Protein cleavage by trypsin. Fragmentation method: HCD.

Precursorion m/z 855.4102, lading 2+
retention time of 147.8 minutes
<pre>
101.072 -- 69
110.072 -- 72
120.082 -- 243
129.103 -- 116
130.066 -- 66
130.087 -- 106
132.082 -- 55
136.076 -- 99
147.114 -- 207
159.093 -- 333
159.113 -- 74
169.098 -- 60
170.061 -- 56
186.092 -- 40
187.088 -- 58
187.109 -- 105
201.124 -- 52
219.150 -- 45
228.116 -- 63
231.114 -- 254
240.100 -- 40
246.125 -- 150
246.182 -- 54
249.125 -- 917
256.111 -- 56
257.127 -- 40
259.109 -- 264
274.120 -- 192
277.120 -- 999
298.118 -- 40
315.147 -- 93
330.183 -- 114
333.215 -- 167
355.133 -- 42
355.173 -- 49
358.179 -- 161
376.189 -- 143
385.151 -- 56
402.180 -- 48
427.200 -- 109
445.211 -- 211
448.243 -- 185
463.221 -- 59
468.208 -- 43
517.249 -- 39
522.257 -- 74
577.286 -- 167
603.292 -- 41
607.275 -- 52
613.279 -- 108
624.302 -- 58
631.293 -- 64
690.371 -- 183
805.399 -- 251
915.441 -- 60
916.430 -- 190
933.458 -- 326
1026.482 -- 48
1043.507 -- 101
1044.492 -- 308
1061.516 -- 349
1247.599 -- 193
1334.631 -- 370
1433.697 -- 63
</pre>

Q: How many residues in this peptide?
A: Length: 14 residues.

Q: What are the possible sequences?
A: EFVSWQQDLEDSVK, probability 0.99

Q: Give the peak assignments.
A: imm. Q (101.072); imm. F (120.082); y(1)-18 (129.103); y(1)-17 (130.087); y(1) (147.114); imm. W (159.093); VS-28 internal (159.113); VS-18 internal (169.098); VS internal (187.109); SW-28 internal (246.125); y(2) (246.182); a(2) (249.125); SW-18 internal (256.111); QQ internal (257.127); b(2)-18 (259.109); SW internal (274.120); b(2) (277.120); WQ internal (315.147); y(3) (333.215); b(3)-18 (358.179); b(3) (376.189); SWQ internal (402.180); b(4)-18 (445.211); y(4) (448.243); b(4) (463.221); y(9)-18^2+ (522.257); y(5) (577.286); y(10)^2+ (624.302); b(5)-18 (631.293); y(6) (690.371); y(7) (805.399); y(8)-18 (915.441); y(8)-17 (916.430); y(8) (933.458); y(9)-18 (1043.507); y(9)-17 (1044.492); y(9) (1061.516); y(10) (1247.599); y(11) (1334.631); y(12) (1433.697)

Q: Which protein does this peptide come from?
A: 5'-AMP-activated protein kinase subunit beta-2 (PRKAB2, O43741), residues 58 to 71.